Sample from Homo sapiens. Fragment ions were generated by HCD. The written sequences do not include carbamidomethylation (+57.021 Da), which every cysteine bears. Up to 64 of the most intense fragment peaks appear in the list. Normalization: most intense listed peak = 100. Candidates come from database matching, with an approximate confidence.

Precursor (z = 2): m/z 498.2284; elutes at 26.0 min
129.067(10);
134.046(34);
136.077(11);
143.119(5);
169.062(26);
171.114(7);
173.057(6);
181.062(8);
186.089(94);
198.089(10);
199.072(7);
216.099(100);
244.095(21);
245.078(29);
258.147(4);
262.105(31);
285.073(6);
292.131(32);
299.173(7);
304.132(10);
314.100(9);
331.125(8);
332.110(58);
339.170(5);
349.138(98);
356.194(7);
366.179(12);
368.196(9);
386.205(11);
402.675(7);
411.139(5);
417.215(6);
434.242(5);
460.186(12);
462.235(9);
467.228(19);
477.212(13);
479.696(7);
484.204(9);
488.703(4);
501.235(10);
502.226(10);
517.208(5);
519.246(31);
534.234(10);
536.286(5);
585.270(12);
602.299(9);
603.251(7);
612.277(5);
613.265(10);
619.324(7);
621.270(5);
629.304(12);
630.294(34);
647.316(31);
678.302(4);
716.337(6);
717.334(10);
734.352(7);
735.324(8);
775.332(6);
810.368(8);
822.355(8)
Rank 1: GQYQGLSQD
ID confidence: 0.99
Modifications: none; Chemical formula: C41H62N12O17; Error: +6.7 ppm; Intensity explained: 76%; Source protein: UDP-glucose:glycoprotein glucosyltransferase 1 (UGGT1, Q9NYU2); Residues: 1436-1444; Residues the ladder does not order: G1-Q2, Y3-Q4
Ions assigned: {"134.046": "y1", "262.105": "y2", "349.138": "y3", "519.246": "y5", "810.368": "y7", "186.089": "b2", "477.212": "b4", "534.234": "b5", "647.316": "b6", "734.352": "b7", "244.095": "y2-18", "245.078": "y2-17", "331.125": "y3-18", "332.110": "y3-17", "501.235": "y5-18", "169.062": "b2-17", "460.186": "b4-17", "517.208": "b5-17", "629.304": "b6-18", "630.294": "b6-17", "716.337": "b7-18", "619.324": "a6", "143.119": "int. GL-28", "171.114": "int. GL", "198.089": "int. SQ-18", "216.099": "int. SQ", "258.147": "int. GLS", "292.131": "int. QY", "299.173": "int. QGL", "386.205": "int. QGLS", "462.235": "int. YQGL", "136.077": "immonium Y"}